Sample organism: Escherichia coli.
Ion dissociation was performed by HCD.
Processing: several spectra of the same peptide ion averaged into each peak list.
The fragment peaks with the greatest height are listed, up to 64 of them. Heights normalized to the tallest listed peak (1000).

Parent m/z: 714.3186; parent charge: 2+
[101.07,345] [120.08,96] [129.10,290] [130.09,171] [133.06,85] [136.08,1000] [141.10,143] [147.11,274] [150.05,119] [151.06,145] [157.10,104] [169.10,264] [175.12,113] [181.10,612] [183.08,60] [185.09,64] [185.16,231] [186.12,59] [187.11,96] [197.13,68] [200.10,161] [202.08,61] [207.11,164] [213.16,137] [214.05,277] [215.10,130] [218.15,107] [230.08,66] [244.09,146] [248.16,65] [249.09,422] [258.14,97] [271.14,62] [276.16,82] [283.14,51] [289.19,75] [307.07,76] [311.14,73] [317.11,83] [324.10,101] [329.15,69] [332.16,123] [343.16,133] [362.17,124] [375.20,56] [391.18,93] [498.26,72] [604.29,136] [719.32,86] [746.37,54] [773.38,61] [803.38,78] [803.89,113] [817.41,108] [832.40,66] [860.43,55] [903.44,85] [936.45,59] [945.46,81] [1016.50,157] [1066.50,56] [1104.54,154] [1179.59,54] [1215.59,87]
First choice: YC[Carbamidomethyl]PAYFQSYTK
Probability: 0.99
PTMs: carbamidomethylation on C2
Elemental formula: C67H90N14O19S
Theoretical neutral mass: 1426.6227 Da
Intensity explained: 31%
Cleavages seen: 6 of 10
Ion assignments: 147.11: y(1) | 248.16: y(2) | 498.26: y(4) | 773.38: y(6) | 936.45: y(7) | 1104.54: y(9) | 324.10: b(2) | 129.10: y(1)-H2O | 130.09: y(1)-NH3 | 332.16: int(PAY) | 101.07: immonium Q | 120.08: immonium F | 136.08: immonium Y